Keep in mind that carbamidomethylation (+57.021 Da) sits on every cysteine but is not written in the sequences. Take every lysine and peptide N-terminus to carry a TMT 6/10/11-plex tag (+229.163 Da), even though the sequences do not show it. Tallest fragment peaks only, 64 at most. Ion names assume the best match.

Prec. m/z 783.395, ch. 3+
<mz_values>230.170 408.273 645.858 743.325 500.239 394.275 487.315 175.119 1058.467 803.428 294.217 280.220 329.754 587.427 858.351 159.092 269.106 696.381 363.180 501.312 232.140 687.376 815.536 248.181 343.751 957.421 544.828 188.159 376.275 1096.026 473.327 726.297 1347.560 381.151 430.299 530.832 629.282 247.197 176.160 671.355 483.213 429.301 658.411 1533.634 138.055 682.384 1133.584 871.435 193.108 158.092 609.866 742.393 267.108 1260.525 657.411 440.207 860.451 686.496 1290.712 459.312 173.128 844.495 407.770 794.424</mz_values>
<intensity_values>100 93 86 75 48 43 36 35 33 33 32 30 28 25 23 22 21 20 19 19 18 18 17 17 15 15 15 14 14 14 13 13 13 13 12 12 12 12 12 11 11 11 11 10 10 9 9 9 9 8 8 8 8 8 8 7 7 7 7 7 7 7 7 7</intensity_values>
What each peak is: 175.119 -> y1 +R, 232.140 -> y2 +G, 363.180 -> y3 +M, 500.239 -> y4 +H, 629.282 -> y5 +E, 743.325 -> y6 +N, 858.351 -> y7 +D, 957.421 -> y8 +V, 1058.467 -> y9 +T, 1260.525 -> y11 +SD, 1347.560 -> y12 +S, 1533.634 -> y13 +W, 587.427 -> b1 +K, 294.217 -> b1^2, 686.496 -> b2 +V, 343.751 -> b2^2, 815.536 -> b3 +E, 408.273 -> b3^2, 501.312 -> b4^2 +W, 544.828 -> b5^2 +S, 1290.712 -> b7 +SD, 645.858 -> b7^2, 696.381 -> b8^2 +T, 803.428 -> b10^2 +VD, 860.451 -> b11^2 +N, 158.092 -> y1-NH3, 483.213 -> y4-NH3, 726.297 -> y6-NH3, 687.376 -> b8-H2O^2, 794.424 -> b10-H2O^2, 267.108 -> internal-EH, 269.106 -> internal-HM, 381.151 -> internal-NEH, 159.092 -> imm. W, 230.170 -> tag ion
Candidate peptides:
1. KVEWSSDTVDNEHMGR (very strong)
Modifications: only the fixed ones
Share of listed intensity explained: 70%
Bonds covered: 14 of 15
Protein: E3 ubiquitin-protein ligase PPP1R11 (Ppp1r11, Q8K1L5)
Taxon: Mus musculus
Residues whose order the peaks leave open: S6-D7

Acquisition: The sample was obtained from Mus musculus. Recorded for this sample: material: liver. Digestion protease: trypsin. Instrument for these spectra: Q Exactive HF.